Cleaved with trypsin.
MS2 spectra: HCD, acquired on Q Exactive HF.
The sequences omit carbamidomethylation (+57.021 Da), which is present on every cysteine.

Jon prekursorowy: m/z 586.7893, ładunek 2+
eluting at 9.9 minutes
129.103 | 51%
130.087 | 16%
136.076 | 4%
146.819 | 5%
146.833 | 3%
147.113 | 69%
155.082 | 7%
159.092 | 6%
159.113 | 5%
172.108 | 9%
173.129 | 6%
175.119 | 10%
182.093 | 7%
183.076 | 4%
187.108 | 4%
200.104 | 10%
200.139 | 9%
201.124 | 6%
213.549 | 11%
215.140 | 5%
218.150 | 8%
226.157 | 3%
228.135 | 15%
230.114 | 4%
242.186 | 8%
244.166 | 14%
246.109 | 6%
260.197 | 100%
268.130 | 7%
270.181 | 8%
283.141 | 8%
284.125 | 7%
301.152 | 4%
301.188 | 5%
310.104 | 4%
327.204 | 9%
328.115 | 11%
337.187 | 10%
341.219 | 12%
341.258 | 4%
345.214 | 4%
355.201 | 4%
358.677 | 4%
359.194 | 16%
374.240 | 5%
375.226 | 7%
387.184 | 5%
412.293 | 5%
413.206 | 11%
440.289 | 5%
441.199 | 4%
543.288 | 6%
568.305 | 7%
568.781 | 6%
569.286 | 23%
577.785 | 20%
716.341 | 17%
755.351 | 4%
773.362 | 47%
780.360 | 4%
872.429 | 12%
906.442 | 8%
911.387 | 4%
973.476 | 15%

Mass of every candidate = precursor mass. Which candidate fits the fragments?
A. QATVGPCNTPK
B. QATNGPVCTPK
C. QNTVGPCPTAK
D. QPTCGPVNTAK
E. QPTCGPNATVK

A.

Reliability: 0.99
Fragment assignments: 147.113 -> y1 | 244.166 -> y2 | 345.214 -> y3 | 716.341 -> y6 | 358.677 -> y6++ | 773.362 -> y7 | 387.184 -> y7++ | 872.429 -> y8 | 973.476 -> y9 | 200.104 -> b2 | 301.152 -> b3 | 129.103 -> y1-H2O | 130.087 -> y1-NH3 | 226.157 -> y2-H2O | 327.204 -> y3-H2O | 755.351 -> y7-H2O | 182.093 -> b2-H2O | 183.076 -> b2-NH3 | 283.141 -> b3-H2O | 284.125 -> b3-NH3 | 172.108 -> a2 | 577.785 -> parent-H2O++ | 355.201 -> internal TVGP